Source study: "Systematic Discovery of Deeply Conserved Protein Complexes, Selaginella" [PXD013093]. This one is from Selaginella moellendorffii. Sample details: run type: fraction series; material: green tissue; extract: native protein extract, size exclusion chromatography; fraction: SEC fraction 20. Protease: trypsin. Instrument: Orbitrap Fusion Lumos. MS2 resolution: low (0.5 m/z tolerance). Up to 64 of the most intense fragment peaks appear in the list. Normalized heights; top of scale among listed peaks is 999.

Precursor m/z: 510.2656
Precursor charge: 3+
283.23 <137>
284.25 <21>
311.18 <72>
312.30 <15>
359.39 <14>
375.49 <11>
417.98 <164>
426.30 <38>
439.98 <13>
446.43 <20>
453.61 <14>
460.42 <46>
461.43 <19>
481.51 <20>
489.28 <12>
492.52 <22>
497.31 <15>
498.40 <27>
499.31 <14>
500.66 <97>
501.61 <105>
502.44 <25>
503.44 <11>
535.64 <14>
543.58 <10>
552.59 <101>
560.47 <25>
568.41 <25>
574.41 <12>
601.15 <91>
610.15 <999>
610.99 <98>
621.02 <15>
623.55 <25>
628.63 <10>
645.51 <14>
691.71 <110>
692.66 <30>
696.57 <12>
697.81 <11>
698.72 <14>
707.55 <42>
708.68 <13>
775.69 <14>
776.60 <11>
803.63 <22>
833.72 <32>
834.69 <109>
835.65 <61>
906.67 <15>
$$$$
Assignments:
460.42,y4
623.55,y5 +Y
833.72,y7 +PI
552.59,y10^2 +AAK
610.15,y11^2 +D
691.71,y12^2 +Y
311.18,b2 +FY
426.30,b3 +D
568.41,b5 +AA
601.15,y11-H2O^2
283.23,a2
461.43,y4 iso1
Plausible peptides:
- FYDAAKPIYTSPR 99%
Elemental formula: C72H105N17O20
Calculated mass: 1527.7722 Da
Explained intensity: 59%
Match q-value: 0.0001